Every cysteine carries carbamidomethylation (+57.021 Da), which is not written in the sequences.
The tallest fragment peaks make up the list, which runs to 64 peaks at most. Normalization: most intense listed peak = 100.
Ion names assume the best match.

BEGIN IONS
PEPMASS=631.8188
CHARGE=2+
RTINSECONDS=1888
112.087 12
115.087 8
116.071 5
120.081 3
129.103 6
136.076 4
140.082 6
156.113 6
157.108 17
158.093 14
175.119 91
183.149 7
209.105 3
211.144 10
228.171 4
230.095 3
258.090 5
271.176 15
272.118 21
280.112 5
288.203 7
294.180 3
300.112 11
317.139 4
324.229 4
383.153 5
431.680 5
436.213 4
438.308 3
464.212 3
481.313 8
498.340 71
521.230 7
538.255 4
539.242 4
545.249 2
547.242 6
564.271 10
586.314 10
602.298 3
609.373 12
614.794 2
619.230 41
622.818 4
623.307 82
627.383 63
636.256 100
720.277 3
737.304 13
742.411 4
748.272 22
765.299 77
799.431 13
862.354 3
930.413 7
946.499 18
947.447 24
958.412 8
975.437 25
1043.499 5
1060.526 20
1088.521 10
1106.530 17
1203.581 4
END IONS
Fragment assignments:
ion	m/z
y1+	175.12
y2+	288.20
y4+	498.34
y5+	627.38
y6+	742.41
y7+	799.43
y8+	946.50
y9+	1106.53
b2+	317.14
b3+	464.21
b4+	521.23
b5+	636.26
b6+	765.30
b6++	383.15
b7+	862.35
b7++	431.68
b8+	975.44
b9+	1088.52
y1-H2O+	157.11
y1-NH3+	158.09
y2-NH3+	271.18
y4-NH3+	481.31
y5-H2O+	609.37
b2-NH3+	300.11
b5-NH3+	619.23
b6-NH3+	748.27
b8-NH3+	958.41
a3+	436.21
a6+	737.30
a8+	947.45
a9+	1060.53
precursor-H2O++	622.82
precursor-NH3++	623.31
PL-CO internal	183.15
PL internal	211.14
PLL internal	324.23
R-NH3 immonium	112.09
F immonium	120.08
Possible identities:
1. RCFGDEPLLR, secure
Mods: only the fixed ones
Formula: C54H87N17O16S
Calculated monoisotopic mass: 1261.6237 Da
Precursor error: -0.5 ppm
Stretches of unproven order: none

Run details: Experimental condition: run type: standard. Fragmented using HCD. The sample consists of synthetic peptides.